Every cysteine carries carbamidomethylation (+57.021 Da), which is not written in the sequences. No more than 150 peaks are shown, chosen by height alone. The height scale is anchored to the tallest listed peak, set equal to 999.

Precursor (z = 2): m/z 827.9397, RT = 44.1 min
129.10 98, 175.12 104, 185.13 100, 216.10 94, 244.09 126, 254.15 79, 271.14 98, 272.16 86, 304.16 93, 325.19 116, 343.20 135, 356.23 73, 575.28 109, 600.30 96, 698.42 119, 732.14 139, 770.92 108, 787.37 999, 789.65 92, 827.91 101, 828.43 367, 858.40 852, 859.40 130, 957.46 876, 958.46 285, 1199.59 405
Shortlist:
  ALSALK[GG]VAPDAAEER - confident
Modifications: a diglycine remnant of ubiquitin on K6
Monoisotopic mass: 1653.8686 Da
Mass error: -2.3 ppm
Cleavages seen: 10 of 14
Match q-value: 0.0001
Protein match: Nucleolar protein 9 (Nop9, Q8BMC4)
Species: Mus musculus
Precursor neutral mass: 1653.865 Da
Residues whose order the peaks leave open: A1-L2, P9-D10, A11-E13
Fragment matches: 787.37: y7; 957.46: y9; 858.40: y8; 1199.59: y10; 958.46: y9 iso1; 343.20: b4; 859.40: y8 iso1; 698.42: b6; 325.19: b4-18; 575.28: y5; 175.12: y1; 185.13: b2; 600.30: y10^2+; 304.16: y2; 272.16: b3; 254.15: b3-18; 356.23: int. LK[GG]

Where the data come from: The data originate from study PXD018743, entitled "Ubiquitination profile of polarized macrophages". The biological material was derived from Mus musculus. Recorded for this sample: material: macrophages; treatment: vehicle (PBS); extract: K-ε-GG ubiquitin remnant peptide enrichment. For digestion, trypsin was used. Fragmentation was carried out by HCD, with Q Exactive as the instrument.